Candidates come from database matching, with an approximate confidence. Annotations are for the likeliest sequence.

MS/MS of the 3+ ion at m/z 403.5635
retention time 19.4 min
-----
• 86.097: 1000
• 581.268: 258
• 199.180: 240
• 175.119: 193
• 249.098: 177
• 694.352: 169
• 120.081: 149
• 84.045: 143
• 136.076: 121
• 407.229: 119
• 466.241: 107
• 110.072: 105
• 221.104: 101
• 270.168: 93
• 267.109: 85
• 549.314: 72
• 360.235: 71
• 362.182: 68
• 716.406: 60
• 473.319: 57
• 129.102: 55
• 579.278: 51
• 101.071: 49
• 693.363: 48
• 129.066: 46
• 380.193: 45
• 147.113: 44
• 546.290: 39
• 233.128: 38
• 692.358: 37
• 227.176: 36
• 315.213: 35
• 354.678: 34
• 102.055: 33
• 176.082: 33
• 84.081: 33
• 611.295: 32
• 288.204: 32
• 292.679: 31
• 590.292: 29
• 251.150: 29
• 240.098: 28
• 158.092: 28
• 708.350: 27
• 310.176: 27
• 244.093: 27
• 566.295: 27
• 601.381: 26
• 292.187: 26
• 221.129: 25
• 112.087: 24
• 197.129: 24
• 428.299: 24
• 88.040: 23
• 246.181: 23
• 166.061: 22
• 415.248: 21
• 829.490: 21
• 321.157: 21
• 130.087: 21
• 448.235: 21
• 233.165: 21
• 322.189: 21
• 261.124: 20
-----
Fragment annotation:
ion	m/z
imm E-H2O	84.045
imm L/I	86.097
imm D	88.040
imm Q	101.071
a1	102.055
imm H	110.072
imm R-NH3	112.087
y1-NH3	158.092
y1	175.119
int LL-CO	199.180
int LL	227.176
int DQ	244.093
b2-H2O	249.098
int HL	251.150
b2	267.109
y4-NH3^2	292.679
y2	360.235
b3-H2O	362.182
b3	380.193
y6^2	415.248
y3	473.319
b5-H2O	590.292
y4	601.381
y5	716.406
y6	829.490
Sequences that fit:
1. EHLLDQLK(+57.02)R 0.90
Chemical formula: C52H89N17O16; Matched intensity: 55%; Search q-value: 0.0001; Protein: Kinesin-like protein KIF11 (KIF11, P52732); Organism: Homo sapiens

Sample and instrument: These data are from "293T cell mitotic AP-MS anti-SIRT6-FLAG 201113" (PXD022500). The origin of the sample is Homo sapiens. Conditions of this sample: strain: HEK293T; material: cells; treatment: paclitaxel (mitotic arrest); time: mitosis; medium: DMEM with 10% fetal bovine serum; extract: anti-FLAG immunoprecipitation, in-gel digest. The protease here was trypsin. MS/MS on Q Exactive HF, fragmentation by HCD.